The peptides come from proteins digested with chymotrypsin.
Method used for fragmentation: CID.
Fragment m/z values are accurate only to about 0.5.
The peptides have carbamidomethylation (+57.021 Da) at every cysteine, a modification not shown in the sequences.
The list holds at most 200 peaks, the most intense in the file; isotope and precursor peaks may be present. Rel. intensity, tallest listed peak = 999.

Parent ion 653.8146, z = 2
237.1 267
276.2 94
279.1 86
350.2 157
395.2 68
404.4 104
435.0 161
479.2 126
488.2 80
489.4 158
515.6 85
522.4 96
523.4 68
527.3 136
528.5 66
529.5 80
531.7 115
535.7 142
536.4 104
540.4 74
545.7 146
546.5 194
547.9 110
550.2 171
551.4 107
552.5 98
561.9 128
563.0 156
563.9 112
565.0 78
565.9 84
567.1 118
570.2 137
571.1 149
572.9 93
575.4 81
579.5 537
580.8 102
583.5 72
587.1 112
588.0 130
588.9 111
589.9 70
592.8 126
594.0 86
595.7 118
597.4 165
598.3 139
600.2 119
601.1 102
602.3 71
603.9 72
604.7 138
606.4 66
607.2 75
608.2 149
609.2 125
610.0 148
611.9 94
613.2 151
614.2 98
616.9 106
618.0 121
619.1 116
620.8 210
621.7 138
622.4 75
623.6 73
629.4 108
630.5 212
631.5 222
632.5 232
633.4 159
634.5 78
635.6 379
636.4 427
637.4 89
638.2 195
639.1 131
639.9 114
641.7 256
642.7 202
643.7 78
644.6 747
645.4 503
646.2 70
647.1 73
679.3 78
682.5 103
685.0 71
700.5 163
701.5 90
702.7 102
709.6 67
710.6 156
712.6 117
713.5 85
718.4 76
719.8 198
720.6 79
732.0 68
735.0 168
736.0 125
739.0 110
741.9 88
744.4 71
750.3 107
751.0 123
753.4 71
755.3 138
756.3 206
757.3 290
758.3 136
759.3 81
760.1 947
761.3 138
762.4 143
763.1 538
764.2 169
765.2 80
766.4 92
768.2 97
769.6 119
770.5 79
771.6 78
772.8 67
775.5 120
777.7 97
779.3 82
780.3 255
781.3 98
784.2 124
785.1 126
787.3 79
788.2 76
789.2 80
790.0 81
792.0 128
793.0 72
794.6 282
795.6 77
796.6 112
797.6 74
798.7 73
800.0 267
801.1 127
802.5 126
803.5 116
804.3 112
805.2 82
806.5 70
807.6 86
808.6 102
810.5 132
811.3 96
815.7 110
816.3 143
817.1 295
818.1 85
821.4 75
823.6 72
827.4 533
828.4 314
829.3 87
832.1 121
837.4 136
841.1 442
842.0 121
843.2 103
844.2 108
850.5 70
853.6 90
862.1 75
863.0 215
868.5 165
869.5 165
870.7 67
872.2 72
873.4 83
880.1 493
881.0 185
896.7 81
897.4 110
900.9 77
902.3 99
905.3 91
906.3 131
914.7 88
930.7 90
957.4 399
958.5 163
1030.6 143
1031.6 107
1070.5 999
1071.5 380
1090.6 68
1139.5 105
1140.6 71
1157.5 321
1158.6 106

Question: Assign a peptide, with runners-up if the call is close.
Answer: VLGEGATEAEISM
Confidence: 0.99

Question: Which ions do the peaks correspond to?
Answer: y2 = 237.1 | y3 = 350.2 | y4 = 479.2 | b6 = 527.3 | y5 = 550.2 | precursor-H2O²⁺ = 644.6 | y6 = 679.3 | b8 = 757.3 | b8 isotope = 758.3 | y7 = 780.3 | y7 isotope = 781.3 | b10 = 957.4 | b10 isotope = 958.5 | b11 = 1070.5 | b11 isotope = 1071.5 | b12-H2O = 1139.5 | b12-H2O isotope = 1140.6 | b12 = 1157.5 | b12 isotope = 1158.6

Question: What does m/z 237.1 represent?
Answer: m/z 237.1 is due to y2, that is, the last 2 residues (SM), charge 1+.

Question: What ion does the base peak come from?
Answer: The peak at m/z 1070.5 is the ion b11, which here means the first 11 residues (VLGEGATEAEI), charge 1+.